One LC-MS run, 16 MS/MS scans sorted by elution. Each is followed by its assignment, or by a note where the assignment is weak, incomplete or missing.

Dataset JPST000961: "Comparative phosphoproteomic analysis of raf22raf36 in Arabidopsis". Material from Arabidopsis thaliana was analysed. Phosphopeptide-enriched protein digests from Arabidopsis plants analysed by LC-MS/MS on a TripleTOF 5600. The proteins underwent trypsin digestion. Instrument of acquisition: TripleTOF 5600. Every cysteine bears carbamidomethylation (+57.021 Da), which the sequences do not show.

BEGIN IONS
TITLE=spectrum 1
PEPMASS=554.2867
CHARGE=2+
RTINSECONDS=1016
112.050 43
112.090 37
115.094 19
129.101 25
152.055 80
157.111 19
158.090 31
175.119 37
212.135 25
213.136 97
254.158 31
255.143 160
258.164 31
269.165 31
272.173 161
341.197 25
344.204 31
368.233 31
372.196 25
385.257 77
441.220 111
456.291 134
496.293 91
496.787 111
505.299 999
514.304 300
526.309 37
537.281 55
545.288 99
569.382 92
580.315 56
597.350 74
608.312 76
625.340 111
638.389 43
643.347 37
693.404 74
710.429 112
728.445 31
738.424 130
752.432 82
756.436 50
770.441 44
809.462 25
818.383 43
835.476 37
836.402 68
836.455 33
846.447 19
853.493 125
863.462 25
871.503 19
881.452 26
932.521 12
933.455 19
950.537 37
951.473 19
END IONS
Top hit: RTNS(+79.97)LALPR [0.95]
Assigned peaks: 158.09 -> y1-NH3, 175.12 -> y1, 255.14 -> y2-NH3, 272.17 -> y2, 344.20 -> a3, 368.23 -> y3-NH3, 372.20 -> b3, 385.26 -> y3, 441.22 -> b4-H3PO4, 456.29 -> y4, 505.30 -> precursor-H3PO4++, 545.29 -> precursor-H2O++, 569.38 -> y5, 625.34 -> b6-H3PO4, 638.39 -> y6-H3PO4, 738.42 -> b7-H3PO4, 752.43 -> y7-H3PO4, 818.38 -> b7-H2O, 835.48 -> b8-H3PO4, 836.40 -> b7, 853.49 -> y8-H3PO4, 933.46 -> b8, 951.47 -> y8

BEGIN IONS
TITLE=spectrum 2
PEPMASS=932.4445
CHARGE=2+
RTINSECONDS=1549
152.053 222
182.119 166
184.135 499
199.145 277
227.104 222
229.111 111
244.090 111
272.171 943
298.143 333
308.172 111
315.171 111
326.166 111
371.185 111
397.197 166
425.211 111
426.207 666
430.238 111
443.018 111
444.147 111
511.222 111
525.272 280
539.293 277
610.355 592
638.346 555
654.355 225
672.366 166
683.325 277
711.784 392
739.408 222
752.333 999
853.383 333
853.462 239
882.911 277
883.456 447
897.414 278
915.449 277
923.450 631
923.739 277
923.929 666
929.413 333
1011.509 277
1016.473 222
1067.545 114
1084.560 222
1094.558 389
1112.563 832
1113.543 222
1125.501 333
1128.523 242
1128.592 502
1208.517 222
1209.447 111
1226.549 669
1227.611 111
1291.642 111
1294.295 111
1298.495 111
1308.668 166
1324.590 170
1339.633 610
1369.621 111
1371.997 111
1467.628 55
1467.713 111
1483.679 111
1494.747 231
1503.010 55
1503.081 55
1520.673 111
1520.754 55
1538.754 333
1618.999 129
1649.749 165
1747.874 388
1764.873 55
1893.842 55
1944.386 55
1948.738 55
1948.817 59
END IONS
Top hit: VPEAQITNSATPTTT(+79.97)PR [0.80]; VPEAQITNSATPT(+79.97)TTPR [0.10]; VPEAQITNSATPTT(+79.97)TPR [0.10]
Assigned peaks (first sequence): 227.10 -> internal PE, 272.17 -> y2, 298.14 -> internal PEA, 326.17 -> b3, 525.27 -> b5, 610.36 -> a6, 638.35 -> b6, 654.36 -> y6-H3PO4, 739.41 -> b7, 752.33 -> y6, 853.38 -> y7, 882.91 -> y16++, 883.46 -> precursor-H3PO4++, 923.45 -> precursor-H2O++, 923.93 -> precursor-NH3++, 1011.51 -> b10, 1084.56 -> a11, 1094.56 -> b11-H2O, 1112.56 -> b11, 1125.50 -> y10, 1208.52 -> y11-H2O, 1226.55 -> y11, 1339.63 -> y12, 1467.71 -> y13, 1494.75 -> b15-H3PO4, 1649.75 -> y15-H2O

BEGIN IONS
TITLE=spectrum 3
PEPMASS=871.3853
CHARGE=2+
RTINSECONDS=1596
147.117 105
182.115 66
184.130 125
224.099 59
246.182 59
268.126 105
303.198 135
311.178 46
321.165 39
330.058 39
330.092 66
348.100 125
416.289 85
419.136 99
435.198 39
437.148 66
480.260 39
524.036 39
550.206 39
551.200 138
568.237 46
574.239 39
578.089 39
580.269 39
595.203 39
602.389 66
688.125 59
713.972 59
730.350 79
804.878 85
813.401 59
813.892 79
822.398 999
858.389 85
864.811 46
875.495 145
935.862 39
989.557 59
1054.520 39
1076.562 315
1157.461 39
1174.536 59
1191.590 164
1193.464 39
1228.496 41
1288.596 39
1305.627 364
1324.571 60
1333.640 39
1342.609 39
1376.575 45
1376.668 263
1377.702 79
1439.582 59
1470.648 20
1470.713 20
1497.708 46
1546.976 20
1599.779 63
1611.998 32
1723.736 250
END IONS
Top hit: S(+79.97)PTANDSNGSESVIGVK [0.98]
Assigned peaks: 246.18 -> y2, 268.13 -> b3-H3PO4, 348.10 -> b3-H2O, 416.29 -> y4, 419.14 -> b4-H2O, 437.15 -> b4, 568.24 -> b6-H3PO4, 602.39 -> y6, 730.35 -> y15-H2O++, 822.40 -> precursor-H3PO4++, 875.50 -> y9, 1076.56 -> y11, 1191.59 -> y12, 1288.60 -> y13-NH3, 1305.63 -> y13, 1376.67 -> y14, 1439.58 -> b14, 1497.71 -> b16-H3PO4

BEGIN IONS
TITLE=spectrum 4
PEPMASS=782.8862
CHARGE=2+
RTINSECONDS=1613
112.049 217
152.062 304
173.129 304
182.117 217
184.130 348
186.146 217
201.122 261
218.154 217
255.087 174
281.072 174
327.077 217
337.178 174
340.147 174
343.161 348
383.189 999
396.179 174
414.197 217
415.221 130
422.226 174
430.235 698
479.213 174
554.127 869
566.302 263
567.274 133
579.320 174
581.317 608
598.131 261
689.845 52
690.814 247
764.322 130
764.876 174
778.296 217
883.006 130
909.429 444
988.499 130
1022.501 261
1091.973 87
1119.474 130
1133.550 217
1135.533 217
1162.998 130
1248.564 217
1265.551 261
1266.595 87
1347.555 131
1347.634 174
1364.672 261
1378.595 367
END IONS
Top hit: SLVDQLNNNHPDAK [0.90]
Assigned peaks: 173.13 -> a2, 201.12 -> b2, 218.15 -> y2, 343.16 -> internal VDQ, 415.22 -> b4, 430.24 -> y4, 567.27 -> y10-NH3++, 909.43 -> y8, 1022.50 -> y9, 1133.55 -> y10-NH3, 1135.53 -> b10, 1248.56 -> y11-NH3, 1347.63 -> b12, 1364.67 -> y12

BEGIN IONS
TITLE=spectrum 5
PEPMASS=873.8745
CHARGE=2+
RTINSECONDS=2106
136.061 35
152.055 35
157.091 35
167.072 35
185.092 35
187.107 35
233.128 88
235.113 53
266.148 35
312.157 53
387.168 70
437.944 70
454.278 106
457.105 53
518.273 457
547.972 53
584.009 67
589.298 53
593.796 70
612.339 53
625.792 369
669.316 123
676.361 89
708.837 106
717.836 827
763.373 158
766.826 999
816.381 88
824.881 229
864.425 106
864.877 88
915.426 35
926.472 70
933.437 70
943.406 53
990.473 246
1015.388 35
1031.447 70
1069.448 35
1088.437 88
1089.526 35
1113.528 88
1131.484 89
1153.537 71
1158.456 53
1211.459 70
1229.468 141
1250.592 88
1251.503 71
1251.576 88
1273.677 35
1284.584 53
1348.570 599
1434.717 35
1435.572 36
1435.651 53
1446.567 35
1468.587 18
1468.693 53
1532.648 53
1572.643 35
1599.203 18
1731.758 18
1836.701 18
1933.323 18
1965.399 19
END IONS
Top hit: DVPSPYGS(+79.97)TSSAPVM(+15.99)R [0.95]
Assigned peaks: 185.09 -> internal PS, 187.11 -> a2, 312.16 -> b3, 454.28 -> y4-CH4SO, 518.27 -> y4, 625.79 -> y12-H3PO4++, 669.32 -> y13-H3PO4++, 717.84 -> y14-H3PO4++, 763.37 -> y7, 766.83 -> y14++, 824.88 -> precursor-H3PO4++, 864.43 -> y8, 864.88 -> precursor-H2O++, 933.44 -> y9-H3PO4, 990.47 -> y10-H3PO4, 1088.44 -> y10, 1131.48 -> b12-H3PO4, 1153.54 -> y11-H3PO4, 1158.46 -> b11, 1211.46 -> b12-H2O, 1229.47 -> b12, 1250.59 -> y12-H3PO4, 1251.50 -> y11, 1348.57 -> y12, 1435.57 -> y13, 1532.65 -> y14, 1572.64 -> b15

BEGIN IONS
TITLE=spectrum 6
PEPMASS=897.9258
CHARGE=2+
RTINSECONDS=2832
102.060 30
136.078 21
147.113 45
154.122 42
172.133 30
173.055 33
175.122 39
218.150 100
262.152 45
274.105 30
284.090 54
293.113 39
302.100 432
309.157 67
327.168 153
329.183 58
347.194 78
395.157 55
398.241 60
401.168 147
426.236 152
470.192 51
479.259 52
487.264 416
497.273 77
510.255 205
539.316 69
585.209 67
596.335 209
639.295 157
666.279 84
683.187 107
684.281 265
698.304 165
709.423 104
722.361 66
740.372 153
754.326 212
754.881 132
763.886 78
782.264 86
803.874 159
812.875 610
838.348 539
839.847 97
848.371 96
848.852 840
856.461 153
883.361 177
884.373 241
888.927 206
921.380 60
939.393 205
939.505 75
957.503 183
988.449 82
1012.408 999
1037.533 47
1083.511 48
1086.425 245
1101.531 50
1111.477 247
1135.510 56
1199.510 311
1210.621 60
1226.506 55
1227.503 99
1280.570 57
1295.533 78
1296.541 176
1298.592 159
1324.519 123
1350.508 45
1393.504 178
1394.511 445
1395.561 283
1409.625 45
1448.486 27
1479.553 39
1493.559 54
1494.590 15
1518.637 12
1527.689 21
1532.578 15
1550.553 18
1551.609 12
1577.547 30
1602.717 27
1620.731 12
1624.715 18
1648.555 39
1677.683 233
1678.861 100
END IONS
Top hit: VAPTQVLM(+15.99)TPSS(+79.97)PQSR [0.85]; VAPTQVLM(+15.99)TPS(+79.97)SPQSR [0.10]
Assigned peaks (first sequence): 175.12 -> y1, 262.15 -> y2, 309.16 -> internal PTQ-H2O, 327.17 -> internal PTQ, 329.18 -> internal TQV, 426.24 -> internal PTQV, 470.19 -> y8++, 479.26 -> b5-H2O, 487.26 -> y4, 497.27 -> b5, 539.32 -> internal PTQVL, 596.34 -> b6, 709.42 -> b7, 740.37 -> y7-H3PO4, 763.89 -> y14-H3PO4++, 803.87 -> y14-H2O++, 812.88 -> y14++, 838.35 -> y7, 856.46 -> b8, 888.93 -> precursor-H2O++, 921.38 -> y8-H2O, 939.39 -> y8, 939.51 -> b9-H2O, 957.50 -> b9, 988.45 -> y9-H3PO4, 1037.53 -> b10-NH3, 1086.43 -> y9, 1101.53 -> y10-H3PO4, 1135.51 -> y10-CH4SO, 1199.51 -> y10, 1210.62 -> b12-H3PO4, 1280.57 -> y11-H2O, 1298.59 -> y11, 1409.63 -> y12-NH3, 1527.69 -> y13, 1602.72 -> b15-H2O, 1620.73 -> b15, 1624.72 -> y14

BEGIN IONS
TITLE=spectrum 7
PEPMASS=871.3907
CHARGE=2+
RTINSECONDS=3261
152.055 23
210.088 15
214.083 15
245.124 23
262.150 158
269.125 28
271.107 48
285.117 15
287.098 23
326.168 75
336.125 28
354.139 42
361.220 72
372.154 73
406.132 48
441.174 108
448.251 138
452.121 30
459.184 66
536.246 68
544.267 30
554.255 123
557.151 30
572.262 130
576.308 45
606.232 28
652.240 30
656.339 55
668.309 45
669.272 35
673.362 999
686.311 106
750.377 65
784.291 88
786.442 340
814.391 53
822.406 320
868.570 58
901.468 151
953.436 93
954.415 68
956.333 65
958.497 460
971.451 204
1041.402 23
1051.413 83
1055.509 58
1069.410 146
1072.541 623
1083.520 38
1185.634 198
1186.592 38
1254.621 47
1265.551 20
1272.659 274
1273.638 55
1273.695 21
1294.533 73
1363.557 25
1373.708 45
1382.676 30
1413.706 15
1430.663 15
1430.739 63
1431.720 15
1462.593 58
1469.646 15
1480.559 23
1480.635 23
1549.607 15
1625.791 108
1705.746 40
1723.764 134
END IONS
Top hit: SGS(+79.97)GTSLNGDLPQSVSR [0.90]; S(+79.97)GSGTSLNGDLPQSVSR [0.05]
Assigned peaks (first sequence): 214.08 -> b3-H3PO4, 245.12 -> y2-NH3, 262.15 -> y2, 271.11 -> b4-H3PO4, 287.10 -> internal NGD, 361.22 -> y3, 372.15 -> b5-H3PO4, 448.25 -> y4, 452.12 -> b5-H2O, 459.18 -> b6-H3PO4, 557.15 -> b6, 572.26 -> b7-H3PO4, 576.31 -> y5, 652.24 -> b7-H2O, 656.34 -> y6-NH3, 673.36 -> y6, 686.31 -> b8-H3PO4, 750.38 -> y15-H3PO4++, 784.29 -> b8, 786.44 -> y7, 822.41 -> precursor-H3PO4++, 901.47 -> y8, 956.33 -> b10, 958.50 -> y9, 971.45 -> b11-H3PO4, 1051.41 -> b11-H2O, 1055.51 -> y10-NH3, 1069.41 -> b11, 1072.54 -> y10, 1185.63 -> y11, 1254.62 -> y12-H2O, 1272.66 -> y12, 1294.53 -> b13, 1363.56 -> b14-H2O, 1373.71 -> y13, 1382.68 -> b15-H3PO4, 1413.71 -> y14-NH3, 1430.74 -> y14, 1462.59 -> b15-H2O, 1480.64 -> b15

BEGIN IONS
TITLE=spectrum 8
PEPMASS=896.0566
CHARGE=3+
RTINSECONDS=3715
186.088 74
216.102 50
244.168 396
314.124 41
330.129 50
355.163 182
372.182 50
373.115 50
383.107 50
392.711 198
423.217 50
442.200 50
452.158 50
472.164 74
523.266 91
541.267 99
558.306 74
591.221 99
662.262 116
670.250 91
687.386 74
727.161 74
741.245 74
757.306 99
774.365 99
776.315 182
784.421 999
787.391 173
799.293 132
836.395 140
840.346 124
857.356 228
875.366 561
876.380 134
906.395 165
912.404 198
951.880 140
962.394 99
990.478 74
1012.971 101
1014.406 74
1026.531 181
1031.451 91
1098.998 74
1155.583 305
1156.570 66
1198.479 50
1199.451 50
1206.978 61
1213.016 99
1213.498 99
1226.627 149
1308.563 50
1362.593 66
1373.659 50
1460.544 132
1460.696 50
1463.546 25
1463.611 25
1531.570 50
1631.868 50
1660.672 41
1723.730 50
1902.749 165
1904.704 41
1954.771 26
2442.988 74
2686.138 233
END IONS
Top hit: TSGDETANVSS(+79.97)PSM(+15.99)AEELPEQSVPK [0.95]
Assigned peaks: 186.09 -> internal AN, 244.17 -> y2, 330.13 -> internal AEE, 355.16 -> internal PEQ, 392.71 -> y7++, 472.16 -> b5-H2O, 591.22 -> b6, 662.26 -> b7, 776.32 -> b8, 784.42 -> y7, 857.36 -> b9-H2O, 875.37 -> b9, 906.40 -> y16++, 962.39 -> b10, 1026.53 -> y9, 1099.00 -> y20++, 1155.58 -> y10, 1226.63 -> y11, 1373.66 -> y12, 1460.54 -> b14, 1460.70 -> y13, 1531.57 -> b15, 1902.75 -> b18, 2442.99 -> b23, 2686.14 -> precursor

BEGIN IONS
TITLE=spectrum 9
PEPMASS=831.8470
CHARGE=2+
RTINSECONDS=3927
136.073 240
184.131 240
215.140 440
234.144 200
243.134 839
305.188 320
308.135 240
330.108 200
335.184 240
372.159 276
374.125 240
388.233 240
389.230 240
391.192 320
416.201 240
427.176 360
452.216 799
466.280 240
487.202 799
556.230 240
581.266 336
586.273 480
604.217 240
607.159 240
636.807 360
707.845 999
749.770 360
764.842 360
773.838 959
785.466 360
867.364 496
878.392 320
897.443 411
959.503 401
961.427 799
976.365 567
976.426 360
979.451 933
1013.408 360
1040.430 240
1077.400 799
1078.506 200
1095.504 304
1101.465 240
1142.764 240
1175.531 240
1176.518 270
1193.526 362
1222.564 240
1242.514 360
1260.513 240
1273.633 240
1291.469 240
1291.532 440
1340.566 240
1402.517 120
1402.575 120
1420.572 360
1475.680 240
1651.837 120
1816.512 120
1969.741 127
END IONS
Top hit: IEEDVTS(+79.97)EVEM(+15.99)ASK [0.99]
Assigned peaks: 215.14 -> a2, 234.14 -> y2, 243.13 -> b2, 452.22 -> y4, 487.20 -> b4, 581.27 -> y5, 586.27 -> b5, 878.39 -> y8-H3PO4, 976.37 -> y8, 979.45 -> y9-H3PO4, 1077.40 -> y9, 1078.51 -> y10-H3PO4, 1193.53 -> y11-H3PO4, 1260.51 -> b11-H3PO4, 1291.53 -> y11, 1402.52 -> y12-H2O, 1420.57 -> y12

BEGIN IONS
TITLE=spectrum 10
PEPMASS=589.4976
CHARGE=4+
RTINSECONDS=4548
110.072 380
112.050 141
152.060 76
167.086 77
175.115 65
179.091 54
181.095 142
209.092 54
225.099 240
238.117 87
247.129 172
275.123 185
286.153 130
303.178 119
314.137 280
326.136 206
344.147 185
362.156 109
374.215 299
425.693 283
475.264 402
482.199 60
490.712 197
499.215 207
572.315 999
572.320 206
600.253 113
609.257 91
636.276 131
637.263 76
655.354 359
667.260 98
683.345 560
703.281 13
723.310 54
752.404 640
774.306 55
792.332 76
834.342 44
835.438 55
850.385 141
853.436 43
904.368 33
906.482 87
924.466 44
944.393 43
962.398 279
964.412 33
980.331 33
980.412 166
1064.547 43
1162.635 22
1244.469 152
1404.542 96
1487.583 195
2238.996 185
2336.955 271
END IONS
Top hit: HSHHHSSST(+79.97)PSAATPT(+79.97)PTAGAR [0.45]; HSHHHSS(+79.97)STPSAATPT(+79.97)PTAGAR [0.25]; HSHHHSSS(+79.97)TPSAATPT(+79.97)PTAGAR [0.25]
Assigned peaks (first sequence): 110.07 -> imm. H, 225.10 -> b2, 247.13 -> internal HH-CO, 275.12 -> internal HH, 286.15 -> y3-NH3, 303.18 -> y3, 344.15 -> b3-H2O, 362.16 -> b3, 374.22 -> y4, 425.69 -> y8++, 475.26 -> y5, 490.71 -> b9-H3PO4++, 499.22 -> b4, 572.32 -> y6, 636.28 -> b5, 655.35 -> y7-H3PO4, 667.26 -> b12++, 723.31 -> b6, 752.40 -> y8-H3PO4, 792.33 -> b7-H2O, 850.39 -> y8, 980.41 -> b9-H3PO4, 1244.47 -> b11-H2O, 1404.54 -> b13, 1487.58 -> b14-H2O

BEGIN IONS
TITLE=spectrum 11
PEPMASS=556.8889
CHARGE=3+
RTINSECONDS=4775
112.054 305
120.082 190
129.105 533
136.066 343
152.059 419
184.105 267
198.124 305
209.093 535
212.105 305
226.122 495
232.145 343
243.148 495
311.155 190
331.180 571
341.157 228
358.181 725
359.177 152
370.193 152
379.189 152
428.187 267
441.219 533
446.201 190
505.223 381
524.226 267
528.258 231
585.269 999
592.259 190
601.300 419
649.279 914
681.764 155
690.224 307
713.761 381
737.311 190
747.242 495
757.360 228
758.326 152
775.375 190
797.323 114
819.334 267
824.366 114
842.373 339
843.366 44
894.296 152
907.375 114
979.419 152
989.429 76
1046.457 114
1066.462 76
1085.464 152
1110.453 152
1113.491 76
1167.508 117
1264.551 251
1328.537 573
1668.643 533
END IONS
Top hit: NKPGGFSSM(+15.99)GSM(+15.99)GS(+79.97)GR [0.99]
Assigned peaks: 120.08 -> imm. F, 212.11 -> internal PGG, 226.12 -> b2-NH3, 232.15 -> y2, 243.15 -> b2, 358.18 -> y4-H3PO4, 379.19 -> b8-H2O++, 446.20 -> internal PGGFS, 505.22 -> y5-H3PO4, 524.23 -> precursor-H3PO4+++, 592.26 -> y6-H3PO4, 601.30 -> b6, 649.28 -> y7-H3PO4, 681.76 -> y14-CH4SO++, 690.22 -> y6, 713.76 -> y14++, 747.24 -> y7, 757.36 -> b8-H2O, 775.38 -> b8, 894.30 -> y8, 979.42 -> b10, 1066.46 -> b11, 1328.54 -> y14-H3PO4, 1668.64 -> precursor

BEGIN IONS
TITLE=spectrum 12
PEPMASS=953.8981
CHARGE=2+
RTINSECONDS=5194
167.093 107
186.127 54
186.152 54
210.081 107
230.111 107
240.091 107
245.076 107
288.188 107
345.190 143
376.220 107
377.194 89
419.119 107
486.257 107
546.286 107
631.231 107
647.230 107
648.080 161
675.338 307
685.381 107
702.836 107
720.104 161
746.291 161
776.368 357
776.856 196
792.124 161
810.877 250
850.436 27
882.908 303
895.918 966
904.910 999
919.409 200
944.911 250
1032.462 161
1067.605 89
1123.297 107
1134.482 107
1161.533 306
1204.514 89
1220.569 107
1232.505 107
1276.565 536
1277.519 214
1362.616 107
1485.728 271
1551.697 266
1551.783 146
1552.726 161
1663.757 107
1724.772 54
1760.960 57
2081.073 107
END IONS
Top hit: STS(+79.97)FKDEIEDEEELR [0.85]; S(+79.97)TSFKDEIEDEEELR [0.10]
Assigned peaks (first sequence): 486.26 -> internal KDEI, 546.29 -> y4, 675.34 -> y5, 702.84 -> y11++, 746.29 -> b6, 776.37 -> y12++, 810.88 -> y13-H3PO4++, 904.91 -> precursor-H3PO4++, 919.41 -> y7, 944.91 -> precursor-H2O++, 1134.48 -> b10-H3PO4, 1161.53 -> y9, 1232.51 -> b10, 1276.57 -> y10

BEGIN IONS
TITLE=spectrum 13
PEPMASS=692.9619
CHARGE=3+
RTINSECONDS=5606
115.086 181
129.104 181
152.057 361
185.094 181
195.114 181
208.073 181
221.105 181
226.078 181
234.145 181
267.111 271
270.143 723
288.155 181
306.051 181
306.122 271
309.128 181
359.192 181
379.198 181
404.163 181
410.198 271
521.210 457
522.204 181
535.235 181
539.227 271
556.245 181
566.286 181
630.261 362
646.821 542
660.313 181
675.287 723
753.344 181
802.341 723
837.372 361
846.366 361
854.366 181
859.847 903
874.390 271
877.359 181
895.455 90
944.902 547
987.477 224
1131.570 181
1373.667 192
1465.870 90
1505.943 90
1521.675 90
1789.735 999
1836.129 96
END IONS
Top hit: TSVADGSS(+79.97)PPHSHNIEM(+15.99)SK [0.55]; TSVADGSSPPHS(+79.97)HNIEM(+15.99)SK [0.20]; TSVADGS(+79.97)SPPHSHNIEM(+15.99)SK [0.10]
Assigned peaks (first sequence): 129.10 -> y1-H2O, 234.15 -> y2, 270.14 -> b3-H2O, 288.16 -> b3, 359.19 -> b4, 660.31 -> precursor-H3PO4+++, 753.34 -> y14-H3PO4++, 802.34 -> y14++, 846.37 -> y16-H3PO4++, 859.85 -> y15++, 944.90 -> y17++, 1789.74 -> y16

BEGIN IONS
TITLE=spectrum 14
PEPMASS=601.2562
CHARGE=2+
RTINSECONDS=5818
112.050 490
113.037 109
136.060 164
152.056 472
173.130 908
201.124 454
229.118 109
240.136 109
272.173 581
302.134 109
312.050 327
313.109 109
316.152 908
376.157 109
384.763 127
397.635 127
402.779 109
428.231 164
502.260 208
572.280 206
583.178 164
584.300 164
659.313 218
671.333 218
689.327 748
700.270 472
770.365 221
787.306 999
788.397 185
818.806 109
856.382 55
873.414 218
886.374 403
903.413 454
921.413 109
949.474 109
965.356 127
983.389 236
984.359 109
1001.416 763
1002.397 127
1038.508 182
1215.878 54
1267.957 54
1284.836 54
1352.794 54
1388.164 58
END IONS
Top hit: SIDVSSSSS(+79.97)PR [0.85]; SIDVSSSS(+79.97)SPR [0.10]
Assigned peaks (first sequence): 173.13 -> a2, 201.12 -> b2, 229.12 -> internal ID, 272.17 -> y2, 302.13 -> internal DVS, 316.15 -> b3, 428.23 -> y4-H3PO4, 502.26 -> b5, 689.33 -> y7-H3PO4, 700.27 -> y6, 787.31 -> y7, 788.40 -> y8-H3PO4, 886.37 -> y8, 903.41 -> y9-H3PO4, 983.39 -> y9-H2O, 984.36 -> y9-NH3

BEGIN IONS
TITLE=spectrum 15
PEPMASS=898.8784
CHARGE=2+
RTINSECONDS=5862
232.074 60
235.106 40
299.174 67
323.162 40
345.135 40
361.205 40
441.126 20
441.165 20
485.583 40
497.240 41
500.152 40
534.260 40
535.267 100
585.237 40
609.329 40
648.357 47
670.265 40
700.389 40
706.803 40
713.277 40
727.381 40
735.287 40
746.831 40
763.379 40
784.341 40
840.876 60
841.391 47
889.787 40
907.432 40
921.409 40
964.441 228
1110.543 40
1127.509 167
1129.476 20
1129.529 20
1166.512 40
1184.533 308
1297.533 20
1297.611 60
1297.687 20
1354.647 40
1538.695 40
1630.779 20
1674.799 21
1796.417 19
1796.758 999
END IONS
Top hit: TS(+79.97)SSGIGYGGSDISSWR [0.30]; TSS(+79.97)SGIGYGGSDISSWR [0.25]; T(+79.97)SSSGIGYGGSDISSWR [0.20]; TSSS(+79.97)GIGYGGSDISSWR [0.20]
Assigned peaks (first sequence): 345.14 -> b4-H3PO4, 361.21 -> y2, 500.15 -> b5, 535.27 -> y4, 648.36 -> y5, 763.38 -> y6, 907.43 -> y8, 964.44 -> y9, 1127.51 -> y10, 1166.51 -> y11-H2O, 1184.53 -> y11, 1297.61 -> y12, 1354.65 -> y13, 1796.76 -> precursor

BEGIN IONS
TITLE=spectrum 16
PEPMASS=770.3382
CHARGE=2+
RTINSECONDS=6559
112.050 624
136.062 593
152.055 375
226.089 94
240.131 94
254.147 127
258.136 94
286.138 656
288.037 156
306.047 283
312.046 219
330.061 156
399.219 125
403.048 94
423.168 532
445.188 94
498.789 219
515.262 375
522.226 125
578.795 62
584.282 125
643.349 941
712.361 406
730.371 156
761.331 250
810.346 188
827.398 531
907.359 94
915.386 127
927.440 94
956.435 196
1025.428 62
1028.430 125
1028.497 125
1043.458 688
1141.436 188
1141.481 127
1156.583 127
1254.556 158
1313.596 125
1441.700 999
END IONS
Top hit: ADVLSEDS(+79.97)PGEGRK [0.90]
Assigned peaks: 286.14 -> b3, 399.22 -> b4, 445.19 -> internal LSED, 643.35 -> y6, 712.36 -> y7-H3PO4, 761.33 -> precursor-H2O++, 810.35 -> y7, 827.40 -> y8-H3PO4, 907.36 -> y8-H2O, 956.44 -> y9-H3PO4, 1043.46 -> y10-H3PO4, 1141.44 -> y10